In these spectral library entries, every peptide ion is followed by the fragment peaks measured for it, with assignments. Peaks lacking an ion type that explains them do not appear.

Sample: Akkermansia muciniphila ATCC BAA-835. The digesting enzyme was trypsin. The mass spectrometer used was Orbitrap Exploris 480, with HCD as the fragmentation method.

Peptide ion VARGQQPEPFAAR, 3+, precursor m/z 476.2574
```text
101.071   61 imm Q
112.087   21 imm R-NH3
120.080   43 imm F
143.118   405 a2
158.093   36 y1-NH3
171.113   122 b2
175.119   186 y1
199.108   142 int PE-CO
209.093   26 int PE-H2O
217.134   33 int PF-CO
227.102   194 int PE
245.129   34 int PF
246.156   24 y2
256.652   34 b5 2+
281.160   97 y5 2+
300.169   20 y3-NH3
312.168   54 b6-NH3 2+
316.166   41 int PFA
317.195   62 y3
320.681   74 b6 2+
369.207   39 b7 2+
387.203   27 int PFAA
413.227   31 int ARGQ
458.239   103 y8 2+
464.264   111 y4
484.301   44 a5
512.294   168 b5
561.314   1000 y5
612.358   136 a6
623.324   33 b6-NH3
640.353   528 b6
655.837   22 y12-NH3 2+
664.345   28 y12 2+
672.345   50 y6-H2O
690.354   33 y6
769.408   32 y7-H2O
787.411   144 y7
838.450   41 a8
849.430   17 b8-NH3
866.452   54 b8
```
Assignment confidence: 0.99